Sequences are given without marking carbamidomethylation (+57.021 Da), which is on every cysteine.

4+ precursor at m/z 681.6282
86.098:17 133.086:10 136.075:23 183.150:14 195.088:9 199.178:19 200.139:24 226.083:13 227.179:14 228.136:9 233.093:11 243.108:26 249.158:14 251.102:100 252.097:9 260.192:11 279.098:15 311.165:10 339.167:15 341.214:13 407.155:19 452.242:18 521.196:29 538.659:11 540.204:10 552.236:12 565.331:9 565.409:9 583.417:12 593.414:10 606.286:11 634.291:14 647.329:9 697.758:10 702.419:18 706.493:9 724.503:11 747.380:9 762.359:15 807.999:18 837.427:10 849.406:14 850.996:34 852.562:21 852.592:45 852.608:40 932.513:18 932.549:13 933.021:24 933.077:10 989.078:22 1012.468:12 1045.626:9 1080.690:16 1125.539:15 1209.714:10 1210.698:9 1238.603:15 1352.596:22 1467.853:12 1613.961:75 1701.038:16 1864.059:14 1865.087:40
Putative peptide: DYQNILLYSPLGHELDIRPLILK [0.99]
Modified residues: none; Calculated mass: 2722.5058 Da
Labelled peaks:
86.10 immonium L/I
136.08 immonium Y
195.09 internal GH
200.14 internal NI-28
228.14 internal NI
243.11 internal QN
251.10 a2
260.19 y2
279.10 b2
407.16 b3
521.20 b4
538.66 y14^3
583.42 y5
606.29 a5
634.29 b5
702.42 y12^2
747.38 b6
851.00 y15^2
852.61 y7
932.55 y16^2
989.08 y17^2
1045.63 y18^2
1613.96 y14
1701.04 y15
1864.06 y16

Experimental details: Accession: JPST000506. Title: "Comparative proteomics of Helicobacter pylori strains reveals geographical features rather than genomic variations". Sample conditions: organism: Helicobacter pylori. The peptides result from digestion with trypsin.